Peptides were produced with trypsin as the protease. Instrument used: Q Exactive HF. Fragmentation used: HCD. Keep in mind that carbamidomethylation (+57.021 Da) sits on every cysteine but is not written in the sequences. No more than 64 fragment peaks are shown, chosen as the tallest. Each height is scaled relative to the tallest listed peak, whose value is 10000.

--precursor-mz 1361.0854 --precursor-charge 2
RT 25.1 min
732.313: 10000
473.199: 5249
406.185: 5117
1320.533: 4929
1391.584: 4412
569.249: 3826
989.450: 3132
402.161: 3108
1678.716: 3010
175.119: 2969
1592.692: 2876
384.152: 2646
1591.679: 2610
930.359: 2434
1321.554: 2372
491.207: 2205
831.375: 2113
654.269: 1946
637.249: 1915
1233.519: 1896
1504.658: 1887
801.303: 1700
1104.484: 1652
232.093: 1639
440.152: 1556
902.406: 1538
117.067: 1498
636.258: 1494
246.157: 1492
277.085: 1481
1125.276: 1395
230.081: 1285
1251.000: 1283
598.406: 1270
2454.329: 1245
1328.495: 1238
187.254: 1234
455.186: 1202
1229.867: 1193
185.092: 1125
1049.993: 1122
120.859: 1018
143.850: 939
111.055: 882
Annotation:
  175.119 y1+ +R
  246.157 y2+ +A
  406.185 y3+ +C
  569.249 y4+ +Y
  732.313 y5+ +Y
  831.375 y6+ +V
  902.406 y7+ +A
  989.450 y8+ +S
  1104.484 y9+ +D
  1233.519 y10+ +E
  1320.533 y11+ +S
Call: SSSTAYM[Oxidation]ELNSLTSEDSAVYYCAR, 0.90
Modified residues: oxidation on M7 | Elemental formula: C113H173N29O45S2 | Calculated mass: 2720.1582 Da | Matched intensity: 38% | Bond coverage: 11 of 23 | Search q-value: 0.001